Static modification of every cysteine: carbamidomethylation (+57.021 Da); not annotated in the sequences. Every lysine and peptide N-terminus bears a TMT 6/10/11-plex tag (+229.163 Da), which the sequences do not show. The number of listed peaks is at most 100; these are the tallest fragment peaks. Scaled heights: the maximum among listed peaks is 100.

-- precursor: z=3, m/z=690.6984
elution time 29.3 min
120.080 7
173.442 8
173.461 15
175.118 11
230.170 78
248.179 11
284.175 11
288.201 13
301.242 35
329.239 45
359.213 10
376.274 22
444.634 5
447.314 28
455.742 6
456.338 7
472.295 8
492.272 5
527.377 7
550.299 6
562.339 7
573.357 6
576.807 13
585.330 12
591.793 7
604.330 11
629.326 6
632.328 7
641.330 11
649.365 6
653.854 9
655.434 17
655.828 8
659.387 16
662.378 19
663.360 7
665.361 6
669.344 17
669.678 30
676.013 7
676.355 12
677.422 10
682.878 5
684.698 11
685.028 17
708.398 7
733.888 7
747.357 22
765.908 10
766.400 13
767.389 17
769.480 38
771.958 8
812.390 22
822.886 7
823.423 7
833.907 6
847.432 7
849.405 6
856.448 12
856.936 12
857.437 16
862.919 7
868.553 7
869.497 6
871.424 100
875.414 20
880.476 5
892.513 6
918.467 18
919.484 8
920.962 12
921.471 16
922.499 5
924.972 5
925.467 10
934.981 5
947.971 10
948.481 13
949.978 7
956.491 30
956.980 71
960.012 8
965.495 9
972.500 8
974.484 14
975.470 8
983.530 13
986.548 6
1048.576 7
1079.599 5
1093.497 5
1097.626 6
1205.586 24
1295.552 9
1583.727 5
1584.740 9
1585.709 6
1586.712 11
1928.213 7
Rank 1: VPSFEELEQTPDAK with a sodium ion in place of a proton (+21.982 Da) (unlocalised)
Est. probability: 90%
Observed mass: 2069.073 Da
What each peak is: 120.080 = imm F; 230.170 = intact tag; 301.242 = a_1; 329.239 = b_1; 376.274 = y_1; 447.314 = y_2; 562.339 = y_3; 576.807 = y_8^2+; 632.328 = y_9-H2O^2+; 641.330 = y_9^2+; 659.387 = y_4; 684.698 = precursor-H2O^3+; 685.028 = precursor-NH3^3+; 822.886 = y_12^2+; 862.919 = y_13-NH3^2+; 871.424 = y_13^2+; 918.467 = b_6

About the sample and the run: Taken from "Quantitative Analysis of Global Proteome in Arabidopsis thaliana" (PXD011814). Origin (species): Arabidopsis thaliana. Conditions of this sample: material: seedling. The digesting enzyme was trypsin. The mass spectrometer used was Q Exactive, with HCD as the fragmentation method.